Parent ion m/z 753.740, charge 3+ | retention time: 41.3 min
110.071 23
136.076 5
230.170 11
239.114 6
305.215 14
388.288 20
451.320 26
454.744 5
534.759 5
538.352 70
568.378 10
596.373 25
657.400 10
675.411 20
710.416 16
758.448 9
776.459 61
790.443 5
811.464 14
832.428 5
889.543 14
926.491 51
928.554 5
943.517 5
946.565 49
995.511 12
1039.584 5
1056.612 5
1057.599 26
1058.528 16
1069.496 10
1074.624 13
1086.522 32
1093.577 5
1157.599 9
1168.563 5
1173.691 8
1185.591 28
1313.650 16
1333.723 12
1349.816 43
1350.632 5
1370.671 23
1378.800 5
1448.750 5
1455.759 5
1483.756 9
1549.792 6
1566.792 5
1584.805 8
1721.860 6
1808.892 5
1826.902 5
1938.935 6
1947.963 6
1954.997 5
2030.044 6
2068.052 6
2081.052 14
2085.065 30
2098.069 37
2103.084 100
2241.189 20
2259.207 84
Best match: (+304.21)-KYNTDC(+57.02)VQGLTHSK(+304.21) (very likely, 95%)
Mods: a TMTpro tag on the N-terminus, carbamidomethylation on C6 and a TMTpro tag on K14
Chemical formula: C85[13C]14H161N23[15N]4O30S
Theoretical neutral mass: 2258.1974 Da
Matched intensity: 69%
Protein: Sodium/potassium-transporting ATPase subunit alpha-3 (Atp1a3, P06687)
Residues: 44-57
Taxon: Rattus norvegicus
Neutral mass: 2258.198 Da
Ions assigned:
110.071 23 H immonium
136.076 5 Y immonium
230.170 11 none
239.114 6 int. TH
305.215 14 tag ion
388.288 20 none
451.320 26 y1
454.744 5 b5-H2O 2+
534.759 5 b6-H2O 2+
538.352 70 y2
568.378 10 a2
596.373 25 b2
657.400 10 y3-H2O
675.411 20 y3
710.416 16 b3
758.448 9 y4-H2O
776.459 61 y4
790.443 5 none
811.464 14 b4
832.428 5 y12 2+
889.543 14 y5
926.491 51 b5
928.554 5 y6-H2O
943.517 5 none
946.565 49 y6
995.511 12 none
1039.584 5 none
1056.612 5 y7-H2O
1057.599 26 y7-NH3
1058.528 16 a6
1069.496 10 b6-NH3
1074.624 13 y7
1086.522 32 b6
1093.577 5 none
1157.599 9 a7
1168.563 5 b7-NH3
1173.691 8 y8
1185.591 28 b7
1313.650 16 b8
1333.723 12 y9
1349.816 43 none
1350.632 5 none
1370.671 23 b9
1378.800 5 none
1448.750 5 y10
1455.759 5 a10
1483.756 9 b10
1549.792 6 y11
1566.792 5 b11-H2O
1584.805 8 b11
1721.860 6 b12
1808.892 5 b13
1826.902 5 y13
1938.935 6 none
1947.963 6 none
1954.997 5 none
2030.044 6 none
2068.052 6 none
2081.052 14 none
2085.065 30 none
2098.069 37 none
2103.084 100 none
2241.189 20 none
2259.207 84 parent

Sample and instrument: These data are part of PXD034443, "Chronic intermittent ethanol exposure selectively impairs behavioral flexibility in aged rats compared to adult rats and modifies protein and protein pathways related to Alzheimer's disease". The specimen is from Rattus norvegicus. Recorded for this sample: material: hippocampus; time: young adult (8 weeks old at start); tmt mix: ethanol gavage and water gavage rats; fraction: 3. enzyme=trypsin. Spectra from Q Exactive HF.